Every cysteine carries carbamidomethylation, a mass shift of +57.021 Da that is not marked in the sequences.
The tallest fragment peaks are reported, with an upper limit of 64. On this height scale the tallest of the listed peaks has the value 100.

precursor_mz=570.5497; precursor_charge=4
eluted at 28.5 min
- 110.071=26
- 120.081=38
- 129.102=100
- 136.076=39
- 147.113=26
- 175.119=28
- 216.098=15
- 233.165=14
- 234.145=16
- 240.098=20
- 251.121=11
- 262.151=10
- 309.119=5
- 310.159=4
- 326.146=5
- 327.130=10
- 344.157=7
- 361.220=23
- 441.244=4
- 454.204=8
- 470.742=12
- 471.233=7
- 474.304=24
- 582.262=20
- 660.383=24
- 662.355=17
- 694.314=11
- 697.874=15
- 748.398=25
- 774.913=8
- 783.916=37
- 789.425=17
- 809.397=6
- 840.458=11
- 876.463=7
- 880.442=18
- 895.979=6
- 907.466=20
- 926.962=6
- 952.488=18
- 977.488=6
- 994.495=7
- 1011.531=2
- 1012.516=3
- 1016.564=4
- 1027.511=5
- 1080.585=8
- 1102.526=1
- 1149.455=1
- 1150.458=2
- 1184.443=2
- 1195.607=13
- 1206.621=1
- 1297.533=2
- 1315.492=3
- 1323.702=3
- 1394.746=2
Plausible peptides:
  QQSQQIATAKDKYEWLVSR - 99%
PTMs: none
Elemental formula: C100H159N29O32
Theoretical neutral mass: 2278.1706 Da
Intensity explained: 53%
From protein: Rho GTPase-activating protein 35 (ARHGAP35, Q9NRY4)
Protein positions: 265-283
Measured neutral mass: 2278.170 Da
Order not fixed by the main ion series: Q1-S3
Annotated peaks: y1 at 175.12, y2 at 262.15, y3 at 361.22, y4 at 474.30, y5 at 660.38, y6 at 789.43, y7 at 952.49, y8 at 1080.59, y9 at 1195.61, y10 at 1323.70, y10^2 at 662.36, y11 at 1394.75, y11^2 at 697.87, y12^2 at 748.40, y13^2 at 783.92, y14^2 at 840.46, b3 at 344.16, y13-18^2 at 774.91, y15-17^2 at 895.98, b2-17 at 240.10, b3-18 at 326.15, b3-17 at 327.13, b4-18 at 454.20, b5-18 at 582.26, internal QS at 216.10, internal QQIA at 441.24, imm. Y at 136.08

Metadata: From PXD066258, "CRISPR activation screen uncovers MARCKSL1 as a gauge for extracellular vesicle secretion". Taxonomy: Homo sapiens. Digestion: trypsin. Peptides were fragmented with HCD.